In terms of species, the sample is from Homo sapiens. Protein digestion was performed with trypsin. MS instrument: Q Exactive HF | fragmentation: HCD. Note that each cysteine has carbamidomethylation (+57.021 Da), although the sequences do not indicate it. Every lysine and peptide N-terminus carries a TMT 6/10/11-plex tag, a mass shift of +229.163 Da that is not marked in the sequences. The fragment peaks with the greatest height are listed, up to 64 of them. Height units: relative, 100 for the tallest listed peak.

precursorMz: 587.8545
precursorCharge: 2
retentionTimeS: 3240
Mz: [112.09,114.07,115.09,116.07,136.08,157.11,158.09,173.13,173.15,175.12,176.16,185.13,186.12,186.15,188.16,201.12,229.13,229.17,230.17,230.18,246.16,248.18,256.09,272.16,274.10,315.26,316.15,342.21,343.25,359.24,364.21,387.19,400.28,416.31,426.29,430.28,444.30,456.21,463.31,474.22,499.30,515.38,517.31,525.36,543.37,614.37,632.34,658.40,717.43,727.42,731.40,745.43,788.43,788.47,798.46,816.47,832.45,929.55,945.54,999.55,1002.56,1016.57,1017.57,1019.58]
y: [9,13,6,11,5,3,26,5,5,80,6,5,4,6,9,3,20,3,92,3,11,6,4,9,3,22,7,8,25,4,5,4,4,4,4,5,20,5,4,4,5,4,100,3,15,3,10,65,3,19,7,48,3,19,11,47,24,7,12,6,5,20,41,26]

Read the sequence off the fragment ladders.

Given a precursor m/z of 587.8545 and a charge of 2+, the neutral mass equals 1173.694 Da.

y series, reading in from the C-terminus, initial value water plus a proton (19.018):
y1 175.12: +156.10 = R
y2 246.16: +71.04 = A
y3 359.24: +113.08 = L/I
y4 430.28: +71.04 = A
y5 517.31: +87.03 = S
y6 632.34: +115.03 = D
y7 731.40: +99.06 = V
y8 832.45: +101.05 = T
Delta mass, final y ion to intact peptide (MH+): 342.25 = L/I with the terminal +229.16

b ladder as read from the N-terminus, with a proton (1.007) as the base:
b1 343.25: +342.24 = L/I with the terminal +229.16
b2 444.30: +101.05 = T
b3 543.37: +99.07 = V
b4 658.40: +115.03 = D
b5 745.43: +87.03 = S
b6 816.47: +71.04 = A
b7 929.55: +113.08 = L/I
Step from the final b ion to the whole peptide (MH+ - H2O): 227.14 = maybe A + R, or L/I + N, or Q + V; order not shown

The assignment is LTVDSAIAR, and calculation gives its mass as 1173.692 Da. The mass differences alone cannot distinguish L from I.

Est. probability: 0.99
Marked peaks: 112.09 = R-NH3 immonium | 157.11 = y1-H2O | 158.09 = y1-NH3 | 173.13 = internal TV-CO | 175.12 = y1 | 185.13 = internal AI | 201.12 = internal TV | 229.13 = y2-NH3 | 230.17 = intact tag | 246.16 = y2 | 256.09 = internal DSA-H2O | 272.16 = internal SAI | 274.10 = internal DSA | 315.26 = a1 | 316.15 = internal TVD | 342.21 = y3-NH3 | 343.25 = b1 | 359.24 = y3 | 387.19 = internal DSAI | 416.31 = a2 | 426.29 = b2-H2O | 430.28 = y4 | 444.30 = b2 | 499.30 = y5-H2O | 515.38 = a3 | 517.31 = y5 | 525.36 = b3-H2O | 543.37 = b3 | 632.34 = y6 | 658.40 = b4 | 717.43 = a5 | 727.42 = b5-H2O | 731.40 = y7 | 745.43 = b5 | 788.47 = a6 | 798.46 = b6-H2O | 816.47 = b6 | 832.45 = y8 | 929.55 = b7